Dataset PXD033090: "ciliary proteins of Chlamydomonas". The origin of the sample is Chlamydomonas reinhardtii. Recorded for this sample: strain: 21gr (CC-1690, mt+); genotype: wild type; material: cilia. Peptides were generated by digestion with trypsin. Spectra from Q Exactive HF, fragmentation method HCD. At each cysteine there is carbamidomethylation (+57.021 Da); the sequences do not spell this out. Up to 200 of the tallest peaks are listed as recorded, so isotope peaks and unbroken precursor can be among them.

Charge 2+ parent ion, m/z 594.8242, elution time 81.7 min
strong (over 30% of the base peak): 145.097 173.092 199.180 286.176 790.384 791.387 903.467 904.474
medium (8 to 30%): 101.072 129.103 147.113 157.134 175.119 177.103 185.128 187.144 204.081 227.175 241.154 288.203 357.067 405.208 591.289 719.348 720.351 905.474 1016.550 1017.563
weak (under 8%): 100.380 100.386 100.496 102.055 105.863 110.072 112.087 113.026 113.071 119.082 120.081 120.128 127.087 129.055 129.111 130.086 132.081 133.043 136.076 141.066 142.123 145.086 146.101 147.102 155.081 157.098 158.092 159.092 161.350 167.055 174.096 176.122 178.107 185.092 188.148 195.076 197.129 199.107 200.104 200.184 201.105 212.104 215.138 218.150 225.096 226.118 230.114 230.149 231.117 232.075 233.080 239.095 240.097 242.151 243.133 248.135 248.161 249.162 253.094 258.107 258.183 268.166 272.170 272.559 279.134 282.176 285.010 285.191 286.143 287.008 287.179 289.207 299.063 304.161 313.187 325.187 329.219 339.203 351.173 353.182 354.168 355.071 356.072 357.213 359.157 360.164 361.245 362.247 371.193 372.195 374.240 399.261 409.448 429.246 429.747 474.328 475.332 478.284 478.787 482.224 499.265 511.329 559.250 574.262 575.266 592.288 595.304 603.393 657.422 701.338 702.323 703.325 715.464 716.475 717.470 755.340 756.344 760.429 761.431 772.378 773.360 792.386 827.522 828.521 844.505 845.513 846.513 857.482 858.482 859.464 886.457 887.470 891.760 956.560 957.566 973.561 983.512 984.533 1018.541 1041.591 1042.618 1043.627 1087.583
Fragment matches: y(6) 790.38; b(2) 173.09; y(7) 903.47; a(2) 145.10; b(3) 286.18; y(6) isotope 791.39; y(7) isotope 904.47; internal-II-28 199.18; y(1) 175.12; y(5) 719.35; y(8) 1016.55; y(4) 591.29; immonium Q 101.07; internal-II 227.18; y(5) isotope 720.35; internal-AI-28 157.13; y(7) 2nd isotope 905.47; internal-AI 185.13; y(3) 405.21; y(6) 2nd isotope 792.39; y(4) isotope 592.29; b(3)-18 268.17; b(2) isotope 174.10; b(3) isotope 287.18; y(5)-17 702.32; internal-IAQ 313.19; y(6)-17 773.36; internal-AQ 200.10; y(2) 304.16; y(4)-17 574.26; immonium W 159.09; y(5)-18 701.34; y(1) isotope 176.12; y(1)-17 158.09; internal-II-28 isotope 200.18; immonium R-17 112.09; internal-IAQW 499.27; a(2) isotope 146.10; y(9) 1087.58; b(2)-18 155.08; b(4) 399.26; y(5)-18^2 351.17; y(6)-18 772.38; y(5)-17 isotope 703.33; y(4)-17 isotope 575.27; a(3) 258.18; internal-AQ isotope 201.11; immonium E 102.06
Likeliest peptide: TAIIAQWTER 0.99
PTMs: none; Monoisotopic mass: 1187.6299 Da; Bonds covered: 9 of 9; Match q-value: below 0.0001; Neutral mass: 1187.634 Da; Stretches of unproven order: none